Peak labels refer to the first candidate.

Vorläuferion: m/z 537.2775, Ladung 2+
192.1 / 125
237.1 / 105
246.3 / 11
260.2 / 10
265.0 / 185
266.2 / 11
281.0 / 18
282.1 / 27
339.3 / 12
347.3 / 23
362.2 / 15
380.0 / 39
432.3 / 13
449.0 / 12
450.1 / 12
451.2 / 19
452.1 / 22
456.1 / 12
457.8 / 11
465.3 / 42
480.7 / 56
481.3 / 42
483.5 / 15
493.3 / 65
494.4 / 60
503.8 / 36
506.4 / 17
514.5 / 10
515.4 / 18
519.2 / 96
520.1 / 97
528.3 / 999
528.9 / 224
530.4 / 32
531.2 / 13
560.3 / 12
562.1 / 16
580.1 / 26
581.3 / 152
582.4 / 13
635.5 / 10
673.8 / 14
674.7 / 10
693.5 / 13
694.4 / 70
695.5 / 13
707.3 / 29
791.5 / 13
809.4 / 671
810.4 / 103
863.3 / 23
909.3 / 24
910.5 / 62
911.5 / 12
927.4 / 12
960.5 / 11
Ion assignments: 347.3 [y3], 581.3 [y5], 694.4 [y6], 809.4 [y7], 910.5 [y8], 265.0 [b2], 380.0 [b3], 493.3 [b4], 580.1 [b5], 282.1 [y5-H2O++], 909.3 [b8-H2O], 237.1 [a2], 465.3 [a4], 528.3 [precursor-H2O++], 582.4 [y5 isotope], 695.5 [y6 isotope], 810.4 [y7 isotope], 911.5 [y8 isotope]
Best candidate: YTDLSFTVK (confident)
Modifications: none | Molecular formula: C50H76N10O16 | Monoisotopic mass: 1072.5441 Da | Mass error: -3.4 ppm | Backbone bonds with an ion: 6 of 8 | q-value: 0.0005 | From protein: Leucyl aminopeptidase (Aminopeptidase T) (SAMN02745229_00281, A0A1M5QEV9) | Species: Butyrivibrio fibrisolvens | Measured neutral mass: 1072.540 Da | Residues whose order the peaks leave open: T7-K9

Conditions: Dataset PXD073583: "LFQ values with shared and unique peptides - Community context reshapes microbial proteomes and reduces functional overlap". Conditions of this sample: medium: YCFA medium. Protease used: trypsin. Fragmentation used: CID. Fragment tolerance: 0.5 m/z.